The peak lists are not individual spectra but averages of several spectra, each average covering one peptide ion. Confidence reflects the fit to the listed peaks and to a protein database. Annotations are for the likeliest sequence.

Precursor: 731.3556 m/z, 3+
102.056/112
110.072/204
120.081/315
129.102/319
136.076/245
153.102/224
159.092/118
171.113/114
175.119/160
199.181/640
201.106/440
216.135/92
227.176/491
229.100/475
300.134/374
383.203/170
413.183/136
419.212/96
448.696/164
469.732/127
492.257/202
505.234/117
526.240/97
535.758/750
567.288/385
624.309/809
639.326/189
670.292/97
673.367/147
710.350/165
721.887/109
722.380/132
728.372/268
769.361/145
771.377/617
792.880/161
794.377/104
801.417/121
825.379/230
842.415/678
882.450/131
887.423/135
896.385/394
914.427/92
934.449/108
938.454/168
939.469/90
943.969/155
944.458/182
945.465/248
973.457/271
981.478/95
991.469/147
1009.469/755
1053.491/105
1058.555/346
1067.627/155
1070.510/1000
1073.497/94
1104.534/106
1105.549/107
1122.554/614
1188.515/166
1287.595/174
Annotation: y6 = 728.372, y8 +SE = 944.458, y9 +E = 1073.497, y10 +D = 1188.515, y11 +V = 1287.595, b2 +IL = 227.176, y1-H2O = 129.102, y6-H2O = 710.350, a2 = 199.181, E immonium = 102.056, H immonium = 110.072, F immonium = 120.081
Rank 1: ILIGE[Phospho]VTVVDESEPFAHEK - fairly high
Elemental formula: C95H151N22O35P
Calculated mass: 2191.0450 Da
Intensity explained: 19%
Source protein: Bifunctional aldehyde-alcohol dehydrogenase AdhE (adhE, P0A9Q7)
Species: Escherichia coli

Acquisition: The sample was obtained from Escherichia coli. Peptide fragmentation: HCD.